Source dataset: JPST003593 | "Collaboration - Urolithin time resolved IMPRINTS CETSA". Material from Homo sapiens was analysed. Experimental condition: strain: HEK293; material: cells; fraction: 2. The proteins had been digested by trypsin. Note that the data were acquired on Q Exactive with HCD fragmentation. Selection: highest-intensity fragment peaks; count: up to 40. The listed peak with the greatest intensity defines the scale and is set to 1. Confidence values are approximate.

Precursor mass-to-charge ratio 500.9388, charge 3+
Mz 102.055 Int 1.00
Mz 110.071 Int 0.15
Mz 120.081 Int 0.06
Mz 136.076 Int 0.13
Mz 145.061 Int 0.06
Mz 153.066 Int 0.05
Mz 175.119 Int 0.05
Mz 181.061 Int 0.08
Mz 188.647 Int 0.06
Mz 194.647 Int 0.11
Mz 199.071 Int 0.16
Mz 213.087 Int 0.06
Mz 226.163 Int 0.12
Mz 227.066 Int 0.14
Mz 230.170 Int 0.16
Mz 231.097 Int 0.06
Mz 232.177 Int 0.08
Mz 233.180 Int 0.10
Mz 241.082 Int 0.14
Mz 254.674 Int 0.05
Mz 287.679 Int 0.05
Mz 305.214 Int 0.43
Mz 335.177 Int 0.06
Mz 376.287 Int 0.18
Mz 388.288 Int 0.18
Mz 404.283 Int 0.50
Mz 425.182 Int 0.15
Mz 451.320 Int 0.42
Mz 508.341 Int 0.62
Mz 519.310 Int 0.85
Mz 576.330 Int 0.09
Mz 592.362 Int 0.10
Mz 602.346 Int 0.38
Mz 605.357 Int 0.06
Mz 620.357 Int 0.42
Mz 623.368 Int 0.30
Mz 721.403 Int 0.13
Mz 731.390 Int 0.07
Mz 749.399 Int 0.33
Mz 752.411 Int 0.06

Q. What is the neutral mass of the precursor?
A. The expression (m/z − 1.00728) × 3 evaluates to 1499.795 Da.

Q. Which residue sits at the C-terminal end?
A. K, lysine.

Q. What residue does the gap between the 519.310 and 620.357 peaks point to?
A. The step is 101.047; threonine (T) has residue mass 101.048 and matches it.

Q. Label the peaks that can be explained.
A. 451.320: y1+ +K(tmtpro); 226.163: y1++; 508.341: y2+ +G; 254.674: y2++; 623.368: y3+ +D; 752.411: y4+ +E; 404.283: b1+ +(tmtpro)-V; 519.310: b2+ +D; 620.357: b3+ +T; 749.399: b4+ +E; 605.357: y3-H2O+; 602.346: b3-H2O+; 731.390: b4-H2O+; 376.287: a1+; 592.362: a3+; 721.403: a4+; 213.087: int TE-H2O; 231.097: int TE; 102.055: imm(E); 305.214: intact tag

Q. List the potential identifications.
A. (tmtpro)-VDTEEDGK(tmtpro)
Confidence: firm

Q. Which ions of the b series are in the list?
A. b1, b2, b3 and b4.

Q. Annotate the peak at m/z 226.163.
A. For m/z 226.163, the assignment is y1++: the last residue (K), charge 2+.